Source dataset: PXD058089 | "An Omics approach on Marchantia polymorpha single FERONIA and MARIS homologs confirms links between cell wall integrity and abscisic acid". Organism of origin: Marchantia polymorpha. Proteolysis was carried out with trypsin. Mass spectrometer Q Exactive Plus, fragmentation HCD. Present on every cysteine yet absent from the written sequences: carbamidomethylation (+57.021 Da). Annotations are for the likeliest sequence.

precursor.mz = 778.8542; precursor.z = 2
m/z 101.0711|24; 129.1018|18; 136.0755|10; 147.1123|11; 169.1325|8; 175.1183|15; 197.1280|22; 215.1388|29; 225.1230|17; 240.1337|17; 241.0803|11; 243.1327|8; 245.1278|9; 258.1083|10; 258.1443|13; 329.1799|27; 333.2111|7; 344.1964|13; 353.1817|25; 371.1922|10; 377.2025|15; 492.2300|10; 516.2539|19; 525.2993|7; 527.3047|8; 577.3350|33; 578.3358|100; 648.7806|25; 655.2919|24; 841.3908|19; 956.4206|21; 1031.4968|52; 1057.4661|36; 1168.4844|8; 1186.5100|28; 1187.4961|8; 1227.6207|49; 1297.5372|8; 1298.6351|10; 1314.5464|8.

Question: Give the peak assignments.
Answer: 147.11 (y_1 +K), 377.20 (y_3 +TE), 492.23 (y_4 +D), 655.29 (y_5 +Y), 841.39 (y_7 +SV), 956.42 (y_8 +D), 1057.47 (y_9 +T), 1186.51 (y_10 +E), 243.13 (b_2 +EL), 371.19 (b_3 +Q), 129.10 (y_1-H2O), 258.14 (y_2-H2O), 1297.54 (y_11-NH3), 648.78 (y_11-H2O++), 225.12 (b_2-H2O), 353.18 (b_3-H2O), 215.14 (a_2), 258.11 (internal QE), 101.07 (Imm-Q), 136.08 (Imm-Y)

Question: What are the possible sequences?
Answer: ELQETDSVYDTEK [99%]
Probable co-eluting peptide: EKAPVPTVEEATER, charge 2, m/z 778.40; its peaks: 175.12 (y_1), 329.18 (b_3), 525.30 (b_5), 1031.50 (y_9), 1227.62 (y_11)